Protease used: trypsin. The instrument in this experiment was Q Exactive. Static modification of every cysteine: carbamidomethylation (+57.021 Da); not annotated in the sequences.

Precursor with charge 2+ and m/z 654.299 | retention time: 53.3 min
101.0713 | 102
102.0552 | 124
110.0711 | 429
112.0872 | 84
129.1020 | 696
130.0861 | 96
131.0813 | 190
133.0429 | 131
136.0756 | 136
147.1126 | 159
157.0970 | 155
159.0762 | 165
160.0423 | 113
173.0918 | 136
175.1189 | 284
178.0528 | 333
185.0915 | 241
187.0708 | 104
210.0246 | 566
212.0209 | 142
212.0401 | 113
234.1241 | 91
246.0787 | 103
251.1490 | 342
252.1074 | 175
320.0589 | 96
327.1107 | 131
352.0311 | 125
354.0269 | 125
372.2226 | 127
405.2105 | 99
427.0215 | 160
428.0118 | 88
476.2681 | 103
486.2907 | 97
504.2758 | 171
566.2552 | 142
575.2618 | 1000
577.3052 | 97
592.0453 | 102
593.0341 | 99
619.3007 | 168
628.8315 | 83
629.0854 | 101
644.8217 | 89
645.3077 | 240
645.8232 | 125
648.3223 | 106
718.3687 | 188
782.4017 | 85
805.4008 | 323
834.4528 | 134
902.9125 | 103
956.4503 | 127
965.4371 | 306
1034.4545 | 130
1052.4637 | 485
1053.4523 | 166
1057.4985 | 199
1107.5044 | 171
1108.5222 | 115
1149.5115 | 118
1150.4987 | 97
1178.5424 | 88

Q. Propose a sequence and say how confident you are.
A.
1. ASPSCSVDVTER (99%)

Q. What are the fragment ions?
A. 102.0552 -> immonium E, 112.0872 -> immonium R-17, 131.0813 -> a2, 133.0429 -> immonium C(cam), 159.0762 -> b2, 175.1189 -> y1, 405.2105 -> y3, 504.2758 -> y4, 566.2552 -> y10-18^2, 575.2618 -> y10^2, 619.3007 -> y5, 718.3687 -> y6, 805.4008 -> y7, 965.4371 -> y8, 1034.4545 -> y9-18, 1052.4637 -> y9, 1149.5115 -> y10

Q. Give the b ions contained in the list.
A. b2.